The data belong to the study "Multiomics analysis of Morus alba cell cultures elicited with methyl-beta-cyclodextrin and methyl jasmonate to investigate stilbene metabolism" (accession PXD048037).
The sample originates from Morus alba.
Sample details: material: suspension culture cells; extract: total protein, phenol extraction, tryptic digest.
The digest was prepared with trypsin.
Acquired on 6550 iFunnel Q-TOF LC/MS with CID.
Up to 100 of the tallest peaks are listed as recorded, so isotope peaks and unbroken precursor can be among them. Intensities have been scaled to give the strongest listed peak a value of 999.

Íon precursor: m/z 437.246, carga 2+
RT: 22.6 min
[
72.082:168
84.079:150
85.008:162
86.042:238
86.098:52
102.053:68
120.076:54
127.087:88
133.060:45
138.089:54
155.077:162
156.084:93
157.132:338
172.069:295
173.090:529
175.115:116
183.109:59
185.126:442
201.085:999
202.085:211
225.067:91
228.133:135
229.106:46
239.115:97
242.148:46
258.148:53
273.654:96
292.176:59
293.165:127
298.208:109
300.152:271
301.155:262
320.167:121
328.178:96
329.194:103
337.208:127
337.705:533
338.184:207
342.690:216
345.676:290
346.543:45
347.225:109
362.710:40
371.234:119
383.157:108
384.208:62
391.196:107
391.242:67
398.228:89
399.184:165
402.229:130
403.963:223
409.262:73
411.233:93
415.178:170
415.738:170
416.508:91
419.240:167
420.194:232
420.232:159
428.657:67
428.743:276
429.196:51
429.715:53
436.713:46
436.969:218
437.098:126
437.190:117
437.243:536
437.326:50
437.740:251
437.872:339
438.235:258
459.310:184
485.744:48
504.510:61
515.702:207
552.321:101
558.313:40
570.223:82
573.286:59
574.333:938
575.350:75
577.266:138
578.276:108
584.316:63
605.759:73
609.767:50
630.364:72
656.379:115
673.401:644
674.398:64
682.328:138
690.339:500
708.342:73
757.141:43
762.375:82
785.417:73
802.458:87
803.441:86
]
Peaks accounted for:
459.310 → y3
574.333 → y4
673.401 → y5
337.208 → y5++
802.458 → y6
201.085 → b2
300.152 → b3
415.178 → b4
329.194 → y2-NH3
656.379 → y5-NH3
785.417 → y6-NH3
682.328 → b6-NH3
173.090 → a2
437.243 → prec++
72.082 → immonium V
86.098 → immonium L/I
Putative peptide: AEVDLK(carb)R (prob. 85%)
Modifications: carbamylation on K6 | Elemental formula: C36H64N12O13 | Theoretical neutral mass: 872.4716 Da | Matched intensity: 31% | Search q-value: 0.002 | Protein: Annexin (L484_022108, W9QYY2) | Position in protein: 272-278